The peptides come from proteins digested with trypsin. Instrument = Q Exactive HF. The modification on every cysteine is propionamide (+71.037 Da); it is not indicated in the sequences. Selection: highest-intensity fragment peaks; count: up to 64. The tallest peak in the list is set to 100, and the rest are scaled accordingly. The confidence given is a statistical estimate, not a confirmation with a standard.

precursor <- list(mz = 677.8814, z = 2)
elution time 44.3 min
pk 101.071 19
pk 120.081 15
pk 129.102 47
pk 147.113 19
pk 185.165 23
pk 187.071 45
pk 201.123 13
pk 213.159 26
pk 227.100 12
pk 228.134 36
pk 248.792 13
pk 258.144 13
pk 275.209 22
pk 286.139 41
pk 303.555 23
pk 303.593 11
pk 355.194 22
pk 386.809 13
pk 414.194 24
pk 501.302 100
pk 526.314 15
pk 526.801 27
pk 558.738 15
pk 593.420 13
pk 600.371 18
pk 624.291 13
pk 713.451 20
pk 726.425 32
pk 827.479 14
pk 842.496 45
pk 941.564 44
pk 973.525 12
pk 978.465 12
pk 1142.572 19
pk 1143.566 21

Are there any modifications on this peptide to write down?
None to report.

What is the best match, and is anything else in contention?
DAVQVELVPEKK [99%]

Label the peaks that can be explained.
101.071 Imm-Q
129.102 y(1)-H2O
147.113 y(1)
185.165 internal-LV-CO
187.071 b(2)
213.159 internal-LV
227.100 internal-PE
228.134 internal-VQ
258.144 a(3)
275.209 y(2)
286.139 b(3)
355.194 internal-PEK
414.194 b(4)
501.302 y(4)
526.314 y(9)-H2O(2+)
526.801 y(9)-NH3(2+)
600.371 y(5)
624.291 b(6)-H2O
713.451 y(6)
842.496 y(7)
941.564 y(8)

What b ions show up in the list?
b2, b3 and b4.

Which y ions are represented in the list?
y1, y2, y4, y5, y6, y7 and y8.

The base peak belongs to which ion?
Peak at m/z 501.302, assigned y(4): the last 4 residues (PEKK), charge 1+.

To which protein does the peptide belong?
Sorting nexin-8 (SNX8, Q2KHV6), residues 70 to 81.